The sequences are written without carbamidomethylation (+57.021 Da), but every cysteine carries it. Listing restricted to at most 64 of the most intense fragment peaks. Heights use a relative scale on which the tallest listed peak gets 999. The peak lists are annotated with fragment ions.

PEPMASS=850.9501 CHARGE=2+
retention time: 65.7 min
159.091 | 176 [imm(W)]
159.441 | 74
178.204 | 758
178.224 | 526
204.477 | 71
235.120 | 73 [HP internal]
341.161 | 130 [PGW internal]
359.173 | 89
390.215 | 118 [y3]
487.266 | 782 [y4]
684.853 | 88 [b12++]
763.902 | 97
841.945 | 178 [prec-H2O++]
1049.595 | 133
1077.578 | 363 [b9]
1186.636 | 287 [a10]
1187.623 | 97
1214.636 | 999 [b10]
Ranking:
1) MLTSERVFIHPGWK, 90%
Formula: C79H121N21O19S
Calculated mass: 1699.8868 Da
Intensity explained: 63%
Backbone bonds with an ion: 4 of 13
Residues the ladder does not order: M1-I9, W13-K14

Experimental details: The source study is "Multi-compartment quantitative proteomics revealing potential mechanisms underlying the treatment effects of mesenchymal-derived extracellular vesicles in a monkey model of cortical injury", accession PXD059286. In terms of species, the sample is from Macaca mulatta. Recorded for this sample: material: depleted plasma; health: cortical injury of primary motor cortex; time: 14 days after injury (before second infusion). The proteins had been digested by trypsin. Tandem mass spectra were obtained on Orbitrap Fusion Lumos by means of HCD fragmentation.